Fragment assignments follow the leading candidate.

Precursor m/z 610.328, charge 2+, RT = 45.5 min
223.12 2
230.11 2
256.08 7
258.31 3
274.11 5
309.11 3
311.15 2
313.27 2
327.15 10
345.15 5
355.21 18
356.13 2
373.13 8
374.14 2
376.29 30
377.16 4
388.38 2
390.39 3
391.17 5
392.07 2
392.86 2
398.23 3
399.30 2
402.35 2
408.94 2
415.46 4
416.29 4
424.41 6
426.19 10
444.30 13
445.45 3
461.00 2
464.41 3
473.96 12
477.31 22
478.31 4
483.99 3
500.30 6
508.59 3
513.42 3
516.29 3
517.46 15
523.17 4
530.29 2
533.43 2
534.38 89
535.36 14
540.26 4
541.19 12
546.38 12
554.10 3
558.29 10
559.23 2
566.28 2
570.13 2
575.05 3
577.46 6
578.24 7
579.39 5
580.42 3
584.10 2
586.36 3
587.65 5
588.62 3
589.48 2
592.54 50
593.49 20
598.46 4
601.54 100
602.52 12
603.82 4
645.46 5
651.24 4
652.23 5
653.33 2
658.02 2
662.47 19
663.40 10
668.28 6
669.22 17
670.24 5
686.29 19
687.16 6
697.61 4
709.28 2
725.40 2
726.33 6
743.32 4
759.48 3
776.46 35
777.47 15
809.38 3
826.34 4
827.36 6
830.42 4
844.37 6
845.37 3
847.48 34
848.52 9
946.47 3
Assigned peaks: 376.29 [y1], 477.31 [y2], 534.38 [y3], 662.47 [y4], 776.46 [y5], 847.48 [y6], 946.47 [y7], 473.96 [y7(2+)], 517.46 [y8(2+)], 274.11 [b3], 373.13 [b4], 444.30 [b5], 558.29 [b6], 686.29 [b7], 743.32 [b8], 844.37 [b9], 759.48 [y5-NH3], 256.08 [b3-H2O], 355.21 [b4-H2O], 426.19 [b5-H2O], 540.26 [b6-H2O], 541.19 [b6-NH3], 668.28 [b7-H2O], 669.22 [b7-NH3], 725.40 [b8-H2O], 726.33 [b8-NH3], 826.34 [b9-H2O], 827.36 [b9-NH3], 345.15 [a4], 601.54 [p-H2O(2+)], 374.14 [b4 M+1], 377.16 [y1 M+1], 445.45 [b5 M+1], 478.31 [y2 M+1], 535.36 [y3 M+1], 559.23 [b6 M+1], 663.40 [y4 M+1], 670.24 [b7-NH3 M+1], 687.16 [b7 M+1], 777.47 [y5 M+1], 845.37 [b9 M+1], 848.52 [y6 M+1]
Likeliest peptide: ADSVANQGTK(tmt)
Confidence in the match: 99%
Calculated mass: 1218.6407 Da
Protein match: Ribosome-binding protein 1 (RRBP1, Q9P2E9)
Taxon: Homo sapiens
Observed mass: 1218.641 Da
Residues whose order the peaks leave open: A1-D2

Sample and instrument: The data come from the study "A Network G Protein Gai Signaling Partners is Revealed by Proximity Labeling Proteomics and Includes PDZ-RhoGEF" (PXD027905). The biological source of the sample is Homo sapiens. Digest: trypsin. Fragmentation was carried out by CID, with Orbitrap Fusion as the instrument. Fragments were measured at unit resolution, so match them within 0.5 m/z.